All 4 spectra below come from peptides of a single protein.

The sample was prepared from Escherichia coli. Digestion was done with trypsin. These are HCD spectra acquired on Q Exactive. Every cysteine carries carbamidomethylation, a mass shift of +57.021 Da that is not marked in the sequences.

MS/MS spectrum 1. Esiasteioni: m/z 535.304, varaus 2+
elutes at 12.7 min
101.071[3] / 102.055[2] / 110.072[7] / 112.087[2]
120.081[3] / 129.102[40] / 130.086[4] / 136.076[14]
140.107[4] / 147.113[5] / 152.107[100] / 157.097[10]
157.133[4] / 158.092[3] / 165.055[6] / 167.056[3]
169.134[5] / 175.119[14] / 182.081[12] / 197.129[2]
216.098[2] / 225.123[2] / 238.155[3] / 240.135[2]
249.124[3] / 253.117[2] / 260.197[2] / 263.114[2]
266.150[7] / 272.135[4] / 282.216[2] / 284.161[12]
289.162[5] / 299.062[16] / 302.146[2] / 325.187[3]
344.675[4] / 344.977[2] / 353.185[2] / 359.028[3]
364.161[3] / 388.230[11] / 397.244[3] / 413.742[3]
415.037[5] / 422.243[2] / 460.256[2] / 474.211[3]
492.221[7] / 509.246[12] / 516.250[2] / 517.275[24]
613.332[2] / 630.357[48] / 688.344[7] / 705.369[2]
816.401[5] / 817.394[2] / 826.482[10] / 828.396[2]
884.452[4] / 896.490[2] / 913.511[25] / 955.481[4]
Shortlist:
1. GVSK[Crotonyl]LEVNR - high
Peaks accounted for: y5 = 630.357, a2 = 129.102, y7 = 913.511, y4 = 517.275, y1 = 175.119, y3 = 388.230, y6 = 826.482, b2 = 157.097, y2 = 289.162, y2-NH3 = 272.135, y1-NH3 = 158.092, int. SK[Crotonyl]L = 397.244, y6^2 = 413.742, b4-H2O = 422.243, imm R-NH3 = 112.087, y7-NH3 = 896.490, y5-NH3 = 613.332, imm E = 102.055

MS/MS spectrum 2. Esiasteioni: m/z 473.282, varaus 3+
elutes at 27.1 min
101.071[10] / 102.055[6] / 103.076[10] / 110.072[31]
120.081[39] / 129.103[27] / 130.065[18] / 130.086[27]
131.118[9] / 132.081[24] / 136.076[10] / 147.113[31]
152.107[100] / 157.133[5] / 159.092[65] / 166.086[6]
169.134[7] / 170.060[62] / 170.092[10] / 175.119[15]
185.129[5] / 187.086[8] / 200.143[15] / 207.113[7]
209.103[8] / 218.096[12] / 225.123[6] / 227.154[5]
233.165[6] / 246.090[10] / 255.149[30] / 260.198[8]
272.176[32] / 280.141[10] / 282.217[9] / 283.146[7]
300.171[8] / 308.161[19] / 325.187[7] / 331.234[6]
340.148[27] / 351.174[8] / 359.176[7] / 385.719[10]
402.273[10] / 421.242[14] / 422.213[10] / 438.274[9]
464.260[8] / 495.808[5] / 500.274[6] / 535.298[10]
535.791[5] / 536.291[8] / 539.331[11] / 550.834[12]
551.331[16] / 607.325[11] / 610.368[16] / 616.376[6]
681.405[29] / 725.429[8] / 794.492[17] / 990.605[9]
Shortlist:
1. WLQK[Crotonyl]LAAHAAIK - high
Peaks accounted for: imm W = 159.092, a2 = 272.176, imm H = 110.072, y1 = 147.113, y7 = 681.405, y1-NH3 = 130.086, y1-H2O = 129.103, y8 = 794.492, y6 = 610.368, y10-NH3^2 = 551.331, y5 = 539.331, b4-NH3 = 607.325, imm Q = 101.071, int. AAH = 280.141, b9-H2O^2 = 535.298, y4 = 402.273, y9 = 990.605, int. LQK[Crotonyl] = 438.274, b2 = 300.171, y2 = 260.198, y3 = 331.234, b8-NH3^2 = 500.274, y11^2 = 616.376, y9^2 = 495.808, b9-NH3^2 = 535.791

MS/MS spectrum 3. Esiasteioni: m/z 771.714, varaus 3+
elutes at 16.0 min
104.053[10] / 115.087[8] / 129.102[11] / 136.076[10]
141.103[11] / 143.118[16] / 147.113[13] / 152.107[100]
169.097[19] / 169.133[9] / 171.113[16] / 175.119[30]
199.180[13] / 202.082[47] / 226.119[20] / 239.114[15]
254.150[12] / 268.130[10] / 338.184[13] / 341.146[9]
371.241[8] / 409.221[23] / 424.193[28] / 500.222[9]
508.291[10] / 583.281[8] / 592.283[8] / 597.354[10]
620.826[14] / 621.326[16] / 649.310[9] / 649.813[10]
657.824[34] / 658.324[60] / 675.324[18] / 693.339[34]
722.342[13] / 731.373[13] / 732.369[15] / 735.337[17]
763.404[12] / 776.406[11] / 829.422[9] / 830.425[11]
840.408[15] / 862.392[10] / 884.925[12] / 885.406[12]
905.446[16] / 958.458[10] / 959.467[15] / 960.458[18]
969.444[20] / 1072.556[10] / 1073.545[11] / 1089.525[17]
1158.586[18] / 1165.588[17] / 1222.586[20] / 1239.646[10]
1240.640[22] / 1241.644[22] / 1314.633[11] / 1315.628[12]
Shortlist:
1. THGQPATPSTIGK[Crotonyl]EM[Oxidation]ANVAYR - high
Peaks accounted for: b7 = 693.339, y1 = 175.119, b4 = 424.193, y3 = 409.221, y8 = 969.444, y10 = 1222.586, b10-H2O = 960.458, b7-H2O = 675.324, y10-CH4SO = 1158.586, y9 = 1165.588, y8-CH4SO = 905.446, y7 = 840.408, b2 = 239.114, y2 = 338.184, y7-CH4SO = 776.406, b11-H2O = 1073.545, imm M = 104.053, imm Y = 136.076, y4 = 508.291, b6 = 592.283, y9^2 = 583.281

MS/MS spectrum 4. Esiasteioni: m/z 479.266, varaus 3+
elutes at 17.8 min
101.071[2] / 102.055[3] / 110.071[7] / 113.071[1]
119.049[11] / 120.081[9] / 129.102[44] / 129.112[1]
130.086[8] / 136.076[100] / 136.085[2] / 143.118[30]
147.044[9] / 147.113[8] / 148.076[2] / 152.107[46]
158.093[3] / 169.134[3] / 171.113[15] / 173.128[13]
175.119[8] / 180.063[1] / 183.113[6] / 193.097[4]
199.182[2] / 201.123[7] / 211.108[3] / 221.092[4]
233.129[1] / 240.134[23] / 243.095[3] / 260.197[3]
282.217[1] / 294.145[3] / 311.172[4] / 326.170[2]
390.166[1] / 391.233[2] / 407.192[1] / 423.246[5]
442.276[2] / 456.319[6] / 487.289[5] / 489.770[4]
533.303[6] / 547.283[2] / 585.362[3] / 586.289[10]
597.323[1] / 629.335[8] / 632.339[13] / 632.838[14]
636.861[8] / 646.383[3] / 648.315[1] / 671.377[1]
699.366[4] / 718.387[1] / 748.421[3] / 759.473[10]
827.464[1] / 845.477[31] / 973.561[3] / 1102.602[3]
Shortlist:
1. YGIEKPYEK[Crotonyl]LK - high
Peaks accounted for: imm Y = 136.076, y1-H2O = 129.102, y6 = 845.477, int. PYEK[Crotonyl] = 586.289, y1 = 147.113, y1-NH3 = 130.086, y10^2 = 636.861, y3 = 456.319, y7^2 = 487.289, y6^2 = 423.246, a2 = 193.097, int. PYEK[Crotonyl]L = 699.366, b2 = 221.092, imm E = 102.055, y5 = 748.421, y4 = 585.362, y8 = 1102.602, y2 = 260.197, y7 = 973.561, int. PYE = 390.166, y6-H2O = 827.464

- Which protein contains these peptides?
  Adenylosuccinate lyase (purB, P0AB89).

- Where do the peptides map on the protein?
  WLQKLAAHAAIK (43-54), THGQPATPSTIGKEMANVAYR (170-190), GVSKLEVNR (363-371), YGIEKPYEKLK (396-406).

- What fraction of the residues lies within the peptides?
  Together they cover 53 out of 456 residues (12%).